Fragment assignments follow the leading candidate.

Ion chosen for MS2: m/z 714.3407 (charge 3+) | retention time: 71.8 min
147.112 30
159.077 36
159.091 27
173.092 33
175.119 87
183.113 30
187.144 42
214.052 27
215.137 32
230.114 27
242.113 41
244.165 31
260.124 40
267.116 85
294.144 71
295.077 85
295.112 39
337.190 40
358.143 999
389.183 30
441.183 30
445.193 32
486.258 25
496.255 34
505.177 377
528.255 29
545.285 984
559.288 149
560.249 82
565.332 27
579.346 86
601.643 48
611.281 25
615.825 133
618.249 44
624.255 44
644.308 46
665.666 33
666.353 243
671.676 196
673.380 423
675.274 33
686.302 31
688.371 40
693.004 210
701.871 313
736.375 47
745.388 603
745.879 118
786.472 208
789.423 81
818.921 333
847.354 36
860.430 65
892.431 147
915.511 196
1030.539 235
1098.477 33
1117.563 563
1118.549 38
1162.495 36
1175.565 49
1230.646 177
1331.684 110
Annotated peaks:
m/z 175.12: y1 +R
m/z 545.29: y4 +PIC[+57.0215]
m/z 673.38: y5 +K
m/z 337.19: y5++
m/z 786.47: y6 +I
m/z 915.51: y7 +E
m/z 1030.54: y8 +D
m/z 1117.56: y9 +S
m/z 559.29: y9++
m/z 1230.65: y10 +L
m/z 615.83: y10++
m/z 1331.68: y11 +T
m/z 666.35: y11++
m/z 701.87: y12++ +A
m/z 745.39: y13++ +S
m/z 818.92: y14++ +F
m/z 892.43: y15++ +M[+15.9949]
m/z 644.31: y16+++ +M[+15.9949]
m/z 358.14: b3 +[-17.0265]-QVM[+15.9949]
m/z 505.18: b4 +M[+15.9949]
m/z 528.26: y4-NH3
m/z 736.38: y13-H2O++
m/z 294.14: b3-CH4SO
m/z 183.11: a2
m/z 693.00: precursor-CH4SO+++
m/z 159.08: internal-SA
m/z 173.09: internal-AT
m/z 187.14: internal-TL-CO
m/z 215.14: internal-TL
m/z 242.11: internal-SAT-H2O
m/z 260.12: internal-SAT
m/z 267.12: internal-M[+15.9949]F-CO
m/z 295.08: internal-M[+15.9949]M[+15.9949]
m/z 295.11: internal-M[+15.9949]F
m/z 445.19: internal-LSDE
m/z 486.26: internal-DEIK
Sequence: [-17.0265]-QVM[+15.9949]M[+15.9949]FSATLSDEIKPIC[+57.0215]R
Probability correct: 99%
Competing matches: -
Elemental formula: C91H149N23O30S3
Matched intensity: 84%
Backbone bonds with an ion: 14 of 17
Source protein: ATP-dependent RNA helicase SUB2 (SMACR_05233, A0A8S8ZT97)
Organism: Sordaria macrospora

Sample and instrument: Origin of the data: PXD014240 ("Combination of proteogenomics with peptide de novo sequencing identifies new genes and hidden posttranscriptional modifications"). Species: Sordaria macrospora. The sample: strain: R19027 (wild type); genotype: wild type; genome: PRJNA391581; material: mycelium; time: 7 days; medium: BMM liquid medium; method: trypsin digestion, pH 8. Cleavage enzyme: trypsin.